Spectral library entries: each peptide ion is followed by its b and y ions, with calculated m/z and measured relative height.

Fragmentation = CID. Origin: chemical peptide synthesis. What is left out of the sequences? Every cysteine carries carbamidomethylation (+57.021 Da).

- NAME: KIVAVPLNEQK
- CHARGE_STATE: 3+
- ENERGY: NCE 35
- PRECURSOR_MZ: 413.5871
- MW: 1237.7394
* 242.186|1 [b2]
* 256.184|4 [b5^2+]
* 304.710|11 [b6^2+]
* 361.252|6 [b7^2+]
* 364.701|100 [y6^2+]
* 404.214|2 [y3]
* 511.360|49 [b5]
* 518.257|12 [y4]
* 608.413|2 [b6]
* 631.341|3 [y5]
* 728.394|13 [y6]

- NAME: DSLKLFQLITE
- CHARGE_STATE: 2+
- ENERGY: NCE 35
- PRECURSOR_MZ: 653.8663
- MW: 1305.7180
* 249.108|42 [y2]
* 362.192|5 [y3]
* 444.245|5 [b4]
* 473.274|9 [b8^2+]
* 475.276|13 [y4]
* 529.816|23 [b9^2+]
* 552.837|3 [y9^2+]
* 557.329|8 [b5]
* 580.340|75 [b10^2+]
* 596.353|1 [y10^2+]
* 603.335|18 [y5]
* 704.398|17 [b6]
* 750.403|6 [y6]
* 832.456|25 [b7]
* 863.487|4 [y7]
* 945.540|27 [b8]
* 991.582|2 [y8]
* 1058.625|100 [b9]
* 1159.672|7 [b10]

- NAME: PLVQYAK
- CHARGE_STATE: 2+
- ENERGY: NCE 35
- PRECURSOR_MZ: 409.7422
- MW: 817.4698
* 147.113|3 [y1]
* 211.144|24 [b2]
* 218.150|2 [y2]
* 310.213|5 [b3]
* 381.213|11 [y3]
* 438.271|3 [b4]
* 509.272|13 [y4]
* 601.334|3 [b5]
* 608.340|100 [y5]
* 672.372|5 [b6]
* 721.424|24 [y6]

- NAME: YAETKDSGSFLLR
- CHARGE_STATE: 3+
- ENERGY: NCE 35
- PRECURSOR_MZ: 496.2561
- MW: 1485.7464
* 175.119|1 [y1]
* 201.147|1 [y3^2+]
* 235.108|38 [b2]
* 274.681|7 [y4^2+]
* 288.203|11 [y2]
* 318.197|4 [y5^2+]
* 346.708|1 [y6^2+]
* 364.150|6 [b3]
* 398.180|2 [b7^2+]
* 401.287|20 [y3]
* 426.690|2 [b8^2+]
* 447.738|2 [y8^2+]
* 465.198|2 [b4]
* 470.206|6 [b9^2+]
* 511.785|8 [y9^2+]
* 543.741|3 [b10^2+]
* 548.355|15 [y4]
* 562.309|39 [y10^2+]
* 600.283|5 [b11^2+]
* 626.830|100 [y11^2+]
* 635.388|5 [y5]
* 656.825|1 [b12^2+]
* 662.349|53 [y12^2+]
* 692.409|3 [y6]
* 708.320|2 [b6]
* 779.441|1 [y7]
* 795.352|2 [b7]
* 852.373|3 [b8]
* 894.468|2 [y8]
* 939.405|3 [b9]
* 1086.474|1 [b10]

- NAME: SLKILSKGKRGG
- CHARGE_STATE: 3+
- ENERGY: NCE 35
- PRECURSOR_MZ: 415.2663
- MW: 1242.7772
* 201.123|6 [b2]
* 237.643|15 [y5^2+]
* 289.162|4 [y3]
* 301.690|9 [y6^2+]
* 329.218|3 [b3]
* 345.206|9 [y7^2+]
* 401.748|19 [y8^2+]
* 442.302|7 [b4]
* 458.290|42 [y9^2+]
* 474.278|44 [y5]
* 522.338|100 [y10^2+]
* 555.386|4 [b5]
* 556.369|2 [b10^2+]
* 578.880|9 [y11^2+]
* 602.373|7 [y6]
* 642.419|6 [b6]
* 689.405|5 [y7]
* 770.513|2 [b7]
* 802.489|3 [y8]

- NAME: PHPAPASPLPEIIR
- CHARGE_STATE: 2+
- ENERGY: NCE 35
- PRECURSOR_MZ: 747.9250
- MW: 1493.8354
* 235.119|28 [b2]
* 288.203|1 [y2]
* 401.287|2 [y3]
* 403.209|11 [b4]
* 546.824|24 [y10^2+]
* 571.299|2 [b6]
* 627.382|2 [y5]
* 630.869|43 [y12^2+]
* 658.331|3 [b7]
* 699.399|7 [y13^2+]
* 740.466|10 [y6]
* 837.519|9 [y7]
* 868.468|1 [b9]
* 924.551|3 [y8]
* 995.588|1 [y9]
* 1092.641|36 [y10]
* 1094.563|8 [b11]
* 1163.678|4 [y11]
* 1260.731|100 [y12]
* 1320.731|1 [b13]

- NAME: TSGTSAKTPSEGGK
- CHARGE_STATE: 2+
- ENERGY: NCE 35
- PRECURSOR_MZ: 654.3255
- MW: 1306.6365
* 204.134|2 [y2]
* 261.156|23 [y3]
* 347.156|5 [b4]
* 367.688|4 [b8^2+]
* 390.198|4 [y4]
* 402.217|2 [y8^2+]
* 416.214|4 [b9^2+]
* 434.188|4 [b5]
* 477.230|7 [y5]
* 481.251|4 [y10^2+]
* 505.225|9 [b6]
* 531.775|21 [y11^2+]
* 552.762|4 [b12^2+]
* 560.286|96 [y12^2+]
* 574.283|100 [y6]
* 581.273|14 [b13^2+]
* 603.802|52 [y13^2+]
* 633.320|36 [b7]
* 675.331|77 [y7]
* 734.368|39 [b8]
* 803.426|61 [y8]
* 874.463|41 [y9]
* 961.495|54 [y10]
* 1047.495|25 [b11]
* 1062.543|4 [y11]
* 1104.517|4 [b12]
* 1119.564|14 [y12]
* 1161.538|16 [b13]

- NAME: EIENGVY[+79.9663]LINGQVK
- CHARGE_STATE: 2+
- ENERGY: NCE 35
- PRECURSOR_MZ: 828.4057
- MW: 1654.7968
* 246.181|1 [y2]
* 372.177|4 [b3]
* 374.240|2 [y3]
* 386.240|1 [y7^2+]
* 431.261|16 [y4]
* 486.219|2 [b4]
* 507.755|2 [y8^2+]
* 543.241|5 [b5]
* 545.304|46 [y5]
* 557.289|2 [y9^2+]
* 585.800|3 [y10^2+]
* 642.309|32 [b6]
* 658.388|24 [y6]
* 707.342|23 [y12^2+]
* 763.884|16 [y13^2+]
* 771.472|36 [y7]
* 885.339|8 [b7]
* 998.423|10 [b8]
* 1014.502|100 [y8]
* 1111.507|16 [b9]
* 1113.570|12 [y9]
* 1170.592|25 [y10]
* 1225.550|5 [b10]
* 1282.572|3 [b11]
* 1284.635|13 [y11]
* 1410.630|4 [b12]
* 1413.677|1 [y12]
* 1509.698|7 [b13]

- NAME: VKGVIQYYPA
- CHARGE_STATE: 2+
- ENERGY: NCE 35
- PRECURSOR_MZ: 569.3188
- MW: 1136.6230
* 187.108|30 [y2]
* 228.171|1 [b2]
* 313.205|3 [b6^2+]
* 350.171|10 [y3]
* 384.261|3 [b4]
* 476.269|3 [b8^2+]
* 497.345|18 [b5]
* 513.234|5 [y4]
* 519.785|2 [y9^2+]
* 524.795|8 [b9^2+]
* 625.403|8 [b6]
* 641.293|12 [y5]
* 754.377|6 [y6]
* 788.466|13 [b7]
* 910.467|3 [y8]
* 951.530|100 [b8]